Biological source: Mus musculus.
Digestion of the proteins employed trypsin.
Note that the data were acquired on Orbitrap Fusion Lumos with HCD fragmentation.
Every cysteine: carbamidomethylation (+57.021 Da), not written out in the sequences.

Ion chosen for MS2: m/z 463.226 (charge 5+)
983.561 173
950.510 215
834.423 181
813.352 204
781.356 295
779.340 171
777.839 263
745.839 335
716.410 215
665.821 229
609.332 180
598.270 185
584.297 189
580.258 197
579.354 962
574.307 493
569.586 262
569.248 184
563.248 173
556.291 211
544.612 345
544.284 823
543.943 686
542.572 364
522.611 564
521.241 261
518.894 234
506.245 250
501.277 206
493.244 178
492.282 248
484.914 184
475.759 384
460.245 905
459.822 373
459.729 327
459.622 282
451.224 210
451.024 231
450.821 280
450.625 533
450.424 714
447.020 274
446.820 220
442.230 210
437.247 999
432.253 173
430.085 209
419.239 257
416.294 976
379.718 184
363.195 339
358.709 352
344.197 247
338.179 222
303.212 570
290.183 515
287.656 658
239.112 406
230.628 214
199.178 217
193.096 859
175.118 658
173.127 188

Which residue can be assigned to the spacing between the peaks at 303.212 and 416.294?
The gap equals 113.082 and corresponds to leucine or isoleucine (L/I), which has a residue mass of 113.084.

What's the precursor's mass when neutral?
2311.094 Da, the result of (m/z minus 1.00728) times 5.

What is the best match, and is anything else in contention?
HTVVHLACM[Oxidation]CHSFHYIKR
Probability: 99%
Lower-ranked matches: -

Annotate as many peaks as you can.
{"y1": 175.12, "y2": 303.21, "y3": 416.29, "y4": 579.35, "y4(2+)": 290.18, "y5": 716.41, "y5(2+)": 358.71, "y7": 950.51, "y7(2+)": 475.76, "y8(2+)": 544.28, "y8(3+)": 363.20, "y11(2+)": 777.84, "y11(3+)": 518.89, "y12(2+)": 813.35, "y12(3+)": 542.57, "y13(3+)": 580.26, "b2": 239.11, "b3": 338.18, "b4": 437.25, "b5": 574.31, "b5(2+)": 287.66, "b6(2+)": 344.20, "b7(2+)": 379.72, "b8(2+)": 459.73, "y11-CH4SO(2+)": 745.84, "y12-CH4SO(2+)": 781.36, "b4-H2O": 419.24, "b5-H2O": 556.29, "precursor-CH4SO(5+)": 450.42, "precursor-H2O(5+)": 459.62, "precursor-NH3(5+)": 459.82, "precursor-CH4SO(5+) M+1": 450.63, "precursor-CH4SO(5+) M+2": 450.82, "precursor-CH4SO(5+) M+3": 451.02}